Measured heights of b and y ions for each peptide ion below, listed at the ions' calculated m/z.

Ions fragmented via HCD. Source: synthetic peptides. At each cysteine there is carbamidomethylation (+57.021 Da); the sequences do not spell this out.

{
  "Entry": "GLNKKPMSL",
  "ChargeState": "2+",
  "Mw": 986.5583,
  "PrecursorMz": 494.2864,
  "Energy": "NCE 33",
  "mzs": [132.102, 171.113, 219.134, 285.156, 319.703, 350.174, 352.212, 385.223, 409.234, 413.251, 428.739, 447.227, 465.776, 541.346, 575.322, 638.398, 703.417, 769.439, 817.460, 856.471],
  "intensities": [470, 660, 1000, 170, 20, 100, 60, 60, 730, 120, 120, 930, 220, 270, 740, 60, 430, 190, 640, 70],
  "label": ["y1", "b2", "y2", "b3", "b6^2", "y3", "y6^2", "b7^2", "y7^2", "b4", "b8^2", "y4", "y8^2", "b5", "y5", "b6", "y6", "b7", "y7", "b8"]
}

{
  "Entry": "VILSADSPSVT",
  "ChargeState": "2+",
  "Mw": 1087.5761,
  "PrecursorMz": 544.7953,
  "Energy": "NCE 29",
  "mzs": [120.066, 213.160, 219.134, 306.166, 326.244, 403.219, 413.276, 484.313, 490.251, 599.340, 686.372, 763.347, 783.425, 870.457, 876.431, 969.525],
  "intensities": [1000, 730, 210, 10, 160, 260, 80, 60, 70, 200, 350, 30, 20, 210, 50, 110],
  "label": ["y1", "b2", "y2", "y3", "b3", "y4", "b4", "b5", "y5", "b6", "b7", "y8", "b8", "b9", "y9", "b10"]
}

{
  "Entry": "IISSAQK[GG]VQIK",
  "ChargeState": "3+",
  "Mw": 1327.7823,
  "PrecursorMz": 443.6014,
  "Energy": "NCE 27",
  "mzs": [147.113, 227.175, 260.197, 388.255, 429.264, 464.782, 487.324, 508.298, 551.814, 608.356, 729.462, 857.520, 928.557, 1015.589],
  "intensities": [940, 580, 430, 290, 150, 480, 430, 170, 1000, 550, 460, 320, 210, 140],
  "label": ["y1", "b2", "y2", "y3", "y6^2", "y7^2", "y4", "y8^2", "y9^2", "y10^2", "y5", "y6", "y7", "y8"]
}

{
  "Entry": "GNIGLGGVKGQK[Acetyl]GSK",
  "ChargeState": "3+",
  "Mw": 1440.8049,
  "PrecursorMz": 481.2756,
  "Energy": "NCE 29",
  "mzs": [147.113, 172.072, 234.145, 285.156, 291.166, 387.727, 437.261, 461.272, 465.772, 494.283, 550.825, 579.336, 635.878, 646.352, 774.447, 987.558],
  "intensities": [30, 250, 20, 40, 40, 60, 20, 30, 60, 500, 260, 1000, 290, 150, 100, 40],
  "label": ["y1", "b2", "y2", "b3", "y3", "y7^2", "y8^2", "y4", "y9^2", "y10^2", "y11^2", "y12^2", "y13^2", "y6", "y7", "y10"]
}

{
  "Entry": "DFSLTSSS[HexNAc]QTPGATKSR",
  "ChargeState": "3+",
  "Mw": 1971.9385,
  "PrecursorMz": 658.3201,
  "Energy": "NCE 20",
  "mzs": [263.103, 350.135, 463.219, 564.266, 618.315, 661.831, 705.347, 755.871, 812.413, 855.929],
  "intensities": [240, 190, 50, 110, 120, 250, 610, 1000, 340, 750],
  "label": ["b2", "b3", "b4", "b5", "y10^2", "y11^2", "y12^2", "y13^2", "y14^2", "y15^2"]
}

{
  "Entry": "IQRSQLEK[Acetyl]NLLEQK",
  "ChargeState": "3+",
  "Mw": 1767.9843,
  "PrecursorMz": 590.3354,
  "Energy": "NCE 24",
  "mzs": [147.113, 242.150, 275.171, 307.174, 315.695, 363.716, 372.716, 398.251, 404.214, 428.238, 457.769, 485.283, 513.291, 517.298, 522.290, 570.312, 578.832, 613.342, 626.854, 630.382, 683.396, 686.378, 726.426, 744.425, 747.917, 764.428, 811.947, 828.457, 855.468, 914.531, 1025.574, 1043.573, 1139.617, 1156.657, 1252.701],
  "intensities": [200, 160, 270, 220, 30, 220, 40, 120, 390, 300, 330, 40, 510, 830, 150, 740, 130, 590, 900, 450, 200, 10, 370, 1000, 160, 650, 100, 800, 410, 680, 140, 340, 90, 70, 30],
  "label": ["y1", "b2", "y2", "b5^2", "y5^2", "b6^2", "y6^2", "b3", "y3", "b7^2", "y7^2", "b4", "b8^2", "y4", "y8^2", "b9^2", "y9^2", "b5", "b10^2", "y5", "b11^2", "y11^2", "b6", "y6", "b12^2", "y12^2", "b13^2", "y13^2", "b7", "y7", "b8", "y8", "b9", "y9", "b10"]
}

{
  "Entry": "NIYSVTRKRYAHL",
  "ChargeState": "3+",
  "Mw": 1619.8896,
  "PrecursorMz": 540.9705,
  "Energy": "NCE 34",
  "mzs": [132.102, 228.134, 269.161, 522.807, 572.341, 615.857, 641.357, 676.875, 697.389, 745.405, 753.931],
  "intensities": [30, 60, 20, 10, 30, 230, 50, 10, 1000, 40, 60],
  "label": ["y1", "b2", "y2", "y8^2", "y9^2", "y10^2", "b10^2", "b11^2", "y11^2", "b12^2", "y12^2"]
}

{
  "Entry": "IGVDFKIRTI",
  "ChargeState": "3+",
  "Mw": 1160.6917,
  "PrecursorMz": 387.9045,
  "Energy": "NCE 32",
  "mzs": [132.102, 171.113, 233.150, 270.181, 315.719, 330.689, 385.208, 389.251, 446.766, 496.300, 502.335, 515.806, 524.811, 630.430, 660.372, 777.498, 892.525],
  "intensities": [40, 70, 30, 30, 150, 20, 30, 730, 240, 50, 1000, 20, 370, 660, 70, 450, 640],
  "label": ["y1", "b2", "y2", "b3", "y5^2", "b6^2", "b4", "y3", "y7^2", "y8^2", "y4", "b9^2", "y9^2", "y5", "b6", "y6", "y7"]
}